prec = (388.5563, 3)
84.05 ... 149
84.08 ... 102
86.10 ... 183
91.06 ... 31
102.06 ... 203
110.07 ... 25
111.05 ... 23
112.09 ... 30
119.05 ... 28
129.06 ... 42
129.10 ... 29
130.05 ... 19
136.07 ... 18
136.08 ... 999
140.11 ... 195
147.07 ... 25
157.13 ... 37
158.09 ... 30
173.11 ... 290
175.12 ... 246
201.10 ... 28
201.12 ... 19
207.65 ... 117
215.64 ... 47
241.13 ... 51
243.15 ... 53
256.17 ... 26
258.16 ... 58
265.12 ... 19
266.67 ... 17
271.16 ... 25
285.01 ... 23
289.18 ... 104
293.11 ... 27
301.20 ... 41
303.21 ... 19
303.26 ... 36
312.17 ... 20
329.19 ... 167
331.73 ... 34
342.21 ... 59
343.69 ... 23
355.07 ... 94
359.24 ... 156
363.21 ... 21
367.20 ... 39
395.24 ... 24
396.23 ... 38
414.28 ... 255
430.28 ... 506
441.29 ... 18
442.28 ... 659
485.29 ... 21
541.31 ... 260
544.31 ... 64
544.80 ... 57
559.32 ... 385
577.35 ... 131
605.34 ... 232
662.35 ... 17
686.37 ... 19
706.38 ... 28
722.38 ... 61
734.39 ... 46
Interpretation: TRALYEAK(+56.03)R - fairly high
Monoisotopic mass: 1162.6459 Da | Precursor mass error: +1.0 ppm | Matched intensity: 74% | Backbone bonds with an ion: 7 of 8 | Order taken from the database: T1-R2
Peaks accounted for:
175.12	y1+
359.24	y2+
430.28	y3+
215.64	y3++
559.32	y4+
722.38	y5+
258.16	b2+
329.19	b3+
442.28	b4+
605.34	b5+
734.39	b6+
158.09	y1-NH3+
342.21	y2-NH3+
541.31	y4-H2O+
271.16	y4-H2O++
241.13	b2-NH3+
312.17	b3-NH3+
301.20	a3+
414.28	a4+
577.35	a5+
256.17	internal-AK(+56.03)
265.12	internal-YE-CO
293.11	internal-YE
84.05	E-H2O immonium
86.10	L/I immonium
102.06	E immonium
112.09	R-NH3 immonium
136.08	Y immonium

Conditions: The sample originates from Homo sapiens. Total extracts run on SDS-PAGE; histone and SNAP-H3.3 bands excised, propionylated, trypsin digested, C8 StageTip cleaned; C18 nanoLC 50-min gradient, Q Exactive HF DDA top10. Conditions of this sample: strain: U2OS; material: cells (histone gel bands from total extract). The protein sample was treated with trypsin for digestion. Acquisition: HCD on Q Exactive HF.